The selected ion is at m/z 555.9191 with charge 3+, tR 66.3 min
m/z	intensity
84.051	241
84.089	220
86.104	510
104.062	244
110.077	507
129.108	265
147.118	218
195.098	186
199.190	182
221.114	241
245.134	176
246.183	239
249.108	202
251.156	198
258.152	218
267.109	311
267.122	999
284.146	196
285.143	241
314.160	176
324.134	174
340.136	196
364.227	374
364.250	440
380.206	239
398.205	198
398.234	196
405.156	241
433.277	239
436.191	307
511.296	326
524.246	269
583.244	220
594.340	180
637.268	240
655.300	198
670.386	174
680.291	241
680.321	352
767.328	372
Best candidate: MSLEHGMISPFC(cam)EK
Match confidence: 90%
Modified residues: carbamidomethylation on C12; Chemical formula: C71H112N18O22S3; Calculated mass: 1664.7361 Da; Intensity explained: 23%; Backbone bonds with an ion: 6 of 13; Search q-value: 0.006; From protein: dCTP deaminase (dcd, O25136); Position in protein: 12-25; Organism: Helicobacter pylori; Precursor neutral mass: 1664.735 Da
Fragment assignments: y1 (147.118), y3 (436.191), y4 (583.244), y5 (680.321), y6 (767.328), b6 (655.300), y2-H2O (258.152), b3-H2O (314.160), b6-H2O (637.268), EHG internal (324.134)

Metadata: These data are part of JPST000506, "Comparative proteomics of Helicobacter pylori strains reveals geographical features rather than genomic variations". Recorded for this sample: organism: Helicobacter pylori. The enzyme used for digestion was trypsin.